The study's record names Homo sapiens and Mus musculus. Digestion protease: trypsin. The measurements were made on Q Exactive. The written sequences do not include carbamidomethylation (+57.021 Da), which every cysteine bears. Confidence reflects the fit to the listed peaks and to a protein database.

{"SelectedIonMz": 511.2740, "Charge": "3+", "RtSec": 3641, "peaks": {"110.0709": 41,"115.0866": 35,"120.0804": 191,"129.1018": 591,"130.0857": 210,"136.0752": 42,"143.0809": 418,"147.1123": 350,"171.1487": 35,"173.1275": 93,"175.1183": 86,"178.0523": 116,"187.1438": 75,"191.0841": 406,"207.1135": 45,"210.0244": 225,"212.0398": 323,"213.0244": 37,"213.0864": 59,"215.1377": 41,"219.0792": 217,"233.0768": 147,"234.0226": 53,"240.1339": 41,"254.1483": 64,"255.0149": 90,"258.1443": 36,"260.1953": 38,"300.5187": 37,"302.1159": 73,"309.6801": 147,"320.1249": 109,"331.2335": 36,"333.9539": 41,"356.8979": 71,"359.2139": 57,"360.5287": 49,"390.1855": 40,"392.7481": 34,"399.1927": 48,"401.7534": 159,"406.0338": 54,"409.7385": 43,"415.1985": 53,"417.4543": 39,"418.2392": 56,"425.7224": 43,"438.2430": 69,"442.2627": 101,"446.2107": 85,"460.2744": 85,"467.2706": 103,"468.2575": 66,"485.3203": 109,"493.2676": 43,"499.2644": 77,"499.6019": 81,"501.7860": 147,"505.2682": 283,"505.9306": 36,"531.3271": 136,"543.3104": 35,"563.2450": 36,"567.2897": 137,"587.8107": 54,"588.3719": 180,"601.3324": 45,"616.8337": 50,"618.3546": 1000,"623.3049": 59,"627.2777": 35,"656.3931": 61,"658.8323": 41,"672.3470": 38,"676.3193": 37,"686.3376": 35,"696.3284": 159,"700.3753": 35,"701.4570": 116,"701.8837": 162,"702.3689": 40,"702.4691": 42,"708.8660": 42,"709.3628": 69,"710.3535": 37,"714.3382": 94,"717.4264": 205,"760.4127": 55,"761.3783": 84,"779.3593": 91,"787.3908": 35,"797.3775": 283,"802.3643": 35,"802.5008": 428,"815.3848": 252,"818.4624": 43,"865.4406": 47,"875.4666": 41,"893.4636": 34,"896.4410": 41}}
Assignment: EGIREETVSLRKD
Probability: 99%
Mods: none
Theoretical neutral mass: 1530.8002 Da
Precursor error: -0.0 ppm
Matched intensity: 32%
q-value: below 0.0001
Organism: Homo sapiens
Neutral mass: 1530.800 Da
Ions assigned: y5²⁺ 309.68 | y6²⁺ 359.21 | b7-H2O²⁺ 399.19 | y7²⁺ 409.74 | y3 418.24 | b4-H2O 438.24 | y12³⁺ 468.26 | internal SLRK 485.32 | precursor-H2O³⁺ 505.27 | y4 531.33 | b5-H2O 567.29 | y5-NH3 601.33 | y10²⁺ 616.83 | y5 618.35 | b6-H2O 696.33 | y12²⁺ 701.88 | b6 714.34 | y6 717.43 | a7 787.39 | b7-H2O 797.38 | b7 815.38 | y7 818.46 | b8-H2O 896.44